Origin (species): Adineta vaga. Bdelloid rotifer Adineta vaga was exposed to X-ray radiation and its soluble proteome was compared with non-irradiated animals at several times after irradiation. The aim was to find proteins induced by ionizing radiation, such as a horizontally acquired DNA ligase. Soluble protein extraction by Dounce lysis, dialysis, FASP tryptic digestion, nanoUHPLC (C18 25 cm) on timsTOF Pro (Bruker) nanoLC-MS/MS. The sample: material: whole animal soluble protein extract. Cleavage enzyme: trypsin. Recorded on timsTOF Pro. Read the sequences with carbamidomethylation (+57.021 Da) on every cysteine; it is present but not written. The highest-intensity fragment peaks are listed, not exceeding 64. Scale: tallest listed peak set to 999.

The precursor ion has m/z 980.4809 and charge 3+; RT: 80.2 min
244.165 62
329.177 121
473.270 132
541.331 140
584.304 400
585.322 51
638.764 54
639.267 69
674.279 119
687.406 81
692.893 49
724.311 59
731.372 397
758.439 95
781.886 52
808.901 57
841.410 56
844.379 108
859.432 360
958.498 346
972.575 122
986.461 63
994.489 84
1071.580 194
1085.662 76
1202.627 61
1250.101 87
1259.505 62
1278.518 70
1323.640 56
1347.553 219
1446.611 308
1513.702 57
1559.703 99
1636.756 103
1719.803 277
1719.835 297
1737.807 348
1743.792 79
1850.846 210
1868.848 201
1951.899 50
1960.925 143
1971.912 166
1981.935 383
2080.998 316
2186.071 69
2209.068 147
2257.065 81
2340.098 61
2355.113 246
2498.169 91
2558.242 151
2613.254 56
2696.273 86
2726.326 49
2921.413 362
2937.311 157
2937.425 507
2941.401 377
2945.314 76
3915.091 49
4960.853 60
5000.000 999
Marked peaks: 244.165 is y2; 584.304 is y5; 731.372 is y6; 859.432 is y7; 958.498 is y8; 1071.580 is y9; 1202.627 is y10; 808.901 is y14^2+; 2498.169 is y22; 329.177 is b3; 541.331 is b5; 1323.640 is b12; 1636.756 is b15; 1737.807 is b16; 1868.848 is b17; 1981.935 is b18; 2080.998 is b19; 2209.068 is b20; 2696.273 is b24; 841.410 is y7-18; 1719.803 is b16-18; 1850.846 is b17-18
Potential peptides:
1. SQLIVMVAHNDDPTDTMIVQFPDQPK [firm]
Mods: none
Calculated monoisotopic mass: 2938.4205 Da
Bond coverage: 12 of 25
Measured neutral mass: 2938.421 Da